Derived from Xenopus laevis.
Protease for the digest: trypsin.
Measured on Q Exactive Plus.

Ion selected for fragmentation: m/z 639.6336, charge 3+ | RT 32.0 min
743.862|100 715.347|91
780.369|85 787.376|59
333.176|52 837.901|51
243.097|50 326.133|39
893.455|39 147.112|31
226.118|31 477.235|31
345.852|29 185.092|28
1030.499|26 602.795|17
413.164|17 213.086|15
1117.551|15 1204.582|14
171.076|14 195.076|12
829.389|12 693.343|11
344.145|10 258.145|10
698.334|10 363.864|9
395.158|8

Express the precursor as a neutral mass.
A neutral mass of 1915.879 Da follows from (m/z − 1.00728) × 3.

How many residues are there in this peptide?
The peptide has 19 residues.

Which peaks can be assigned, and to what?
147.112 (y1); 226.118 (internal PQ); 243.097 (b2); 258.145 (y2-H2O); 326.133 (b3-H2O); 333.176 (y3); 344.145 (b3); 413.164 (b4-H2O); 602.795 (y12(2+)); 693.343 (y7); 715.347 (y14(2+)); 743.862 (y15(2+)); 780.369 (y8); 787.376 (y16(2+)); 829.389 (y17-NH3(2+)); 837.901 (y17(2+)); 893.455 (y9); 1117.551 (y11); 1204.582 (y12)

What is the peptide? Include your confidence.
[Acetyl]-AETSGPQSSHISSSSVGEK [0.99]

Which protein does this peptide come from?
Reticulon-3-A (rtn3-a, Q5J6M8), residues 2 to 20 (shared; other genes: 1).

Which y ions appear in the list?
y1, y3, y7, y8, y9, y11, y12, y14, y15, y16 and y17.